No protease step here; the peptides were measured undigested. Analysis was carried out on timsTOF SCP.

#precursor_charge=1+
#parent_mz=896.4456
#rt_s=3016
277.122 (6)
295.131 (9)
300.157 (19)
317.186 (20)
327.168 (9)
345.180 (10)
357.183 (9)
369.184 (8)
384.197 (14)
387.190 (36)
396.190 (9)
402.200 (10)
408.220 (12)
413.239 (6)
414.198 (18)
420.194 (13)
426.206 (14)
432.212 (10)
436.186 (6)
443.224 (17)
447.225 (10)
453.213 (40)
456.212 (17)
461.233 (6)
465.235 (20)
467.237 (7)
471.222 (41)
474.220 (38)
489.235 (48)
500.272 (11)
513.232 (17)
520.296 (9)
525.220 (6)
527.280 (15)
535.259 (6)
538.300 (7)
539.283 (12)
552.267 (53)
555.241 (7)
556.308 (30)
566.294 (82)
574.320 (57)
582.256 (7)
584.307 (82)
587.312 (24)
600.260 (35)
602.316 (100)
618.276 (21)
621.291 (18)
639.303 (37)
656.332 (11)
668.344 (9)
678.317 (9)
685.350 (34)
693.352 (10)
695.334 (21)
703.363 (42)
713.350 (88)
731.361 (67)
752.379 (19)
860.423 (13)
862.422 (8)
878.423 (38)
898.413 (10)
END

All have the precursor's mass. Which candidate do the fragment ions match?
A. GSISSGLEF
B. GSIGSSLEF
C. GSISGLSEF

Answer: A

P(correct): 99%
Ions assigned:
m/z 295.131: y2
m/z 408.220: y3
m/z 465.235: y4
m/z 552.267: y5
m/z 639.303: y6
m/z 752.379: y7
m/z 345.180: b4
m/z 432.212: b5
m/z 489.235: b6
m/z 602.316: b7
m/z 731.361: b8
m/z 277.122: y2-H2O
m/z 447.225: y4-H2O
m/z 621.291: y6-H2O
m/z 327.168: b4-H2O
m/z 414.198: b5-H2O
m/z 471.222: b6-H2O
m/z 584.307: b7-H2O
m/z 713.350: b8-H2O
m/z 317.186: a4
m/z 461.233: a6
m/z 574.320: a7
m/z 703.363: a8
m/z 878.423: p-H2O
m/z 300.157: internal GLE
m/z 387.190: internal SGLE